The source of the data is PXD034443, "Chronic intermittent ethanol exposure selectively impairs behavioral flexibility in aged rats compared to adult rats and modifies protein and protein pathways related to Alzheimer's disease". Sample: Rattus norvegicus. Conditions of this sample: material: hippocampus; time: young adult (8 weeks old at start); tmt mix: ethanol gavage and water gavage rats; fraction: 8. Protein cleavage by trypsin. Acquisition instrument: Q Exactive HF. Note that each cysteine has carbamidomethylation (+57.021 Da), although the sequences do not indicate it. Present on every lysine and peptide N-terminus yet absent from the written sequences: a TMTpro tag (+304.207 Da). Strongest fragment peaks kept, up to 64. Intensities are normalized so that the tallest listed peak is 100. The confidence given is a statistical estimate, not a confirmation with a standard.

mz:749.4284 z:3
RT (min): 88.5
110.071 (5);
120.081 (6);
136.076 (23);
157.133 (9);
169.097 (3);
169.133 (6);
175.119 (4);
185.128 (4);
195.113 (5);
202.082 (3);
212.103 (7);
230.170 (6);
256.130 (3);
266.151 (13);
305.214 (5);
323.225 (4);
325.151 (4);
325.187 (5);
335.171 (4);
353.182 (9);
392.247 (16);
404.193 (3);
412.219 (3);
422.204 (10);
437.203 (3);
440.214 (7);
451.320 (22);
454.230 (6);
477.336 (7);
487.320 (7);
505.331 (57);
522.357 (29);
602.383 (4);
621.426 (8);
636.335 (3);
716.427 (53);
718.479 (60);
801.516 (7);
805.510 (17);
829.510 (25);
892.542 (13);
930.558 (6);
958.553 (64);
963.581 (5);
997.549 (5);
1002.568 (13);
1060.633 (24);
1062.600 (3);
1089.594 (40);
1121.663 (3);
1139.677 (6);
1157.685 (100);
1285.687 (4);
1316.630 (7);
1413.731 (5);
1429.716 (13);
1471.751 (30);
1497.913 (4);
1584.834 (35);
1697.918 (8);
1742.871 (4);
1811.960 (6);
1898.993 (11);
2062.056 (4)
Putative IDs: {"SIPNLEMPPASSPVAK": "confident, 99%"}
Modified residues: only the fixed ones; Bond coverage: 15 of 15; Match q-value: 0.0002; Source protein: Similar to KIAA1217 (Predicted), isoform CRA_b (RGD1563437_predicted, A6JMB2); Location: 865-880; Observed mass: 2245.263 Da
Fragment matches: [(451.320, "y1"), (522.357, "y2"), (621.426, "y3"), (718.479, "y4"), (805.510, "y5"), (892.542, "y6"), (963.581, "y7"), (1060.633, "y8"), (1157.685, "y9"), (392.247, "b1"), (505.331, "b2"), (602.383, "b3"), (716.427, "b4"), (829.510, "b5"), (958.553, "b6"), (1089.594, "b7"), (1139.677, "y9-H2O"), (487.320, "b2-H2O"), (477.336, "a2"), (801.516, "a5"), (930.558, "a6"), (169.097, "internal PA"), (195.113, "internal PP"), (212.103, "internal PN"), (256.130, "internal PAS"), (266.151, "internal PPA"), (325.187, "internal IPN"), (353.182, "internal PPAS"), (440.214, "internal PPASS"), (454.230, "internal PNLE"), (305.214, "whole tag")]